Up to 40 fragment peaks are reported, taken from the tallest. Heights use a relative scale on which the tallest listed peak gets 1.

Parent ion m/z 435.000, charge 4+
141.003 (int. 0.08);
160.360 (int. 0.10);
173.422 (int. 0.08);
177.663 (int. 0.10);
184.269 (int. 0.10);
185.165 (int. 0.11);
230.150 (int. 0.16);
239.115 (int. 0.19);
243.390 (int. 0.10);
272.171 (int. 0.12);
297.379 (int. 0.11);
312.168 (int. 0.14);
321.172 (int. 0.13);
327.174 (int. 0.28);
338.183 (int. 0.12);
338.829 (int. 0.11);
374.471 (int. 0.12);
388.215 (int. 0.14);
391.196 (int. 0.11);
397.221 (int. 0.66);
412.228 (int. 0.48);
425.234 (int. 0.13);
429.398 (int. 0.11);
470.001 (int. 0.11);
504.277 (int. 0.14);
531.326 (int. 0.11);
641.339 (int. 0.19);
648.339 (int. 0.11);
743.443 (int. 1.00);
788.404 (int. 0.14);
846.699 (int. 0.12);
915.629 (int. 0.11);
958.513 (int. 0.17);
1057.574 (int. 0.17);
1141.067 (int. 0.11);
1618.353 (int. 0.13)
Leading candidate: IVTKTHVAVFHLSER (99%)
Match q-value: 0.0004
Species: Flavobacterium johnsoniae
Measured neutral mass: 1735.971 Da
Ion assignments:
- 391.196: y3+
- 504.277: y4+
- 641.339: y5+
- 321.172: y5++
- 788.404: y6+
- 958.513: y8+
- 1057.574: y9+
- 648.339: y11++
- 312.168: y5-H2O++
- 185.165: a2+
- 338.183: int THV

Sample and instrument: Taxon: Flavobacterium johnsoniae UW101. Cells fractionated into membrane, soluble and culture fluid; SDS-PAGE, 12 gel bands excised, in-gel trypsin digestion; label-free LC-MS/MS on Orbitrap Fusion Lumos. Experimental condition: strain: UW101; extract: SDS-PAGE gel bands, trypsin digest. The proteins underwent trypsin digestion. Data acquired on Orbitrap Fusion Lumos.